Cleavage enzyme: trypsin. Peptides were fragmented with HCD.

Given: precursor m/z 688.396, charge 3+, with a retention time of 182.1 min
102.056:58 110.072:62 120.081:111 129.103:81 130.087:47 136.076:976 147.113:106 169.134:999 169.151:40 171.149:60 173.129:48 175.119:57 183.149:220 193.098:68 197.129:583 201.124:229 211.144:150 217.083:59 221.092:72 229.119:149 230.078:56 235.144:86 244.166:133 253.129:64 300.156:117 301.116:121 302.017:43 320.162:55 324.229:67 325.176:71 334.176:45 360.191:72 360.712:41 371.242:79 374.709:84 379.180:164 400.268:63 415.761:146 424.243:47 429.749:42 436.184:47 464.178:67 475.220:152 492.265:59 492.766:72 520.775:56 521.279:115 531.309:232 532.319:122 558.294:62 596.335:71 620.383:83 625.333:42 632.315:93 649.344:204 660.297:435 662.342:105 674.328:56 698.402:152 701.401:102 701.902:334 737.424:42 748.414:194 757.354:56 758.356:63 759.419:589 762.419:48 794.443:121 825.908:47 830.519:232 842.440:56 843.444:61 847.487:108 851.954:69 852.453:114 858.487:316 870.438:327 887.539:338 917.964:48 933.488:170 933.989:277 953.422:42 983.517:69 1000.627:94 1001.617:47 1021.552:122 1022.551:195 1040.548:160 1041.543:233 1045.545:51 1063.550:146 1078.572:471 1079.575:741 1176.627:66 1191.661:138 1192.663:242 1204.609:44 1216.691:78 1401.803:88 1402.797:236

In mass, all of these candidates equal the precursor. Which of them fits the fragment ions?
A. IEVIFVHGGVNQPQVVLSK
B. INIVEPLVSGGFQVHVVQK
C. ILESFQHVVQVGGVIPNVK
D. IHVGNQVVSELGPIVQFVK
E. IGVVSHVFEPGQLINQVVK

Candidate D. b and y ions matched: 1 for A, 1 for B, 2 for C, 17 for D and 2 for E.

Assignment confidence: firm
What each peak is: 102.06 Imm-E, 110.07 Imm-H, 120.08 Imm-F, 129.10 y1-H2O, 130.09 y1-NH3, 147.11 y1, 197.13 y3²⁺, 300.16 internal ELG, 325.18 b6²⁺, 374.71 b7²⁺, 415.76 y7²⁺, 424.24 b8²⁺, 521.28 b5, 620.38 y5, 632.32 b6-NH3, 649.34 b6, 748.41 b7, 830.52 y7, 847.49 b8, 887.54 y8, 1000.63 y9, 1045.55 b10-H2O, 1063.55 b10, 1176.63 b11, 1216.69 y11